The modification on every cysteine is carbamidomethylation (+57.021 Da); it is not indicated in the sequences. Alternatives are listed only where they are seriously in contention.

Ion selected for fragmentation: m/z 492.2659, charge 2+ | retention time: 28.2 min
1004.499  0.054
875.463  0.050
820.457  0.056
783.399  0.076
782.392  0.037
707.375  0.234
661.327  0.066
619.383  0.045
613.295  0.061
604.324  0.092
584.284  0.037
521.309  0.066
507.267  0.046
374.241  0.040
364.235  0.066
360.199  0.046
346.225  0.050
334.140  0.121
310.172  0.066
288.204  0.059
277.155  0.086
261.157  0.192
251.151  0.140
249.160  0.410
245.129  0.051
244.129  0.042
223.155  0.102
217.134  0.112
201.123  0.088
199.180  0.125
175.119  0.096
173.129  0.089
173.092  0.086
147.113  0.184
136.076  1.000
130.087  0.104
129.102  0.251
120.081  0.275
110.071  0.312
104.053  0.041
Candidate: YLADFINK, 0.99
Modified residues: none | Monoisotopic mass: 982.5124 Da | Precursor mass error: +4.9 ppm | Share of listed intensity explained: 59% | Neutral mass: 982.517 Da | Stretches of unproven order: A3-D4
Fragment matches: 120.081 is imm F; 129.102 is y1-H2O; 130.087 is y1-NH3; 136.076 is imm Y; 147.113 is y1; 244.129 is y2-NH3; 249.160 is a2; 261.157 is y2; 277.155 is b2; 334.140 is internal-ADF; 374.241 is y3; 521.309 is y4; 707.375 is y6; 820.457 is y7

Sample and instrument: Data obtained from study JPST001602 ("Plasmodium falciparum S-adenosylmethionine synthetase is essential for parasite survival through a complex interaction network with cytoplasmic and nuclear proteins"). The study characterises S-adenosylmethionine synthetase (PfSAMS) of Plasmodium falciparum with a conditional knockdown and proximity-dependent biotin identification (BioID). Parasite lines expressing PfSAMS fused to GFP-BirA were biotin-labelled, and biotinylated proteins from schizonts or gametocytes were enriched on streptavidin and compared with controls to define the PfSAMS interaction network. Experimental condition: organism: Plasmodium falciparum; strain: NF54; extract: streptavidin pull-down of biotinylated proteins; method: nanoLC-MS/MS Orbitrap Exploris 480 DDA positive mode. The digesting enzyme was trypsin. The technique used to fragment the peptides was HCD.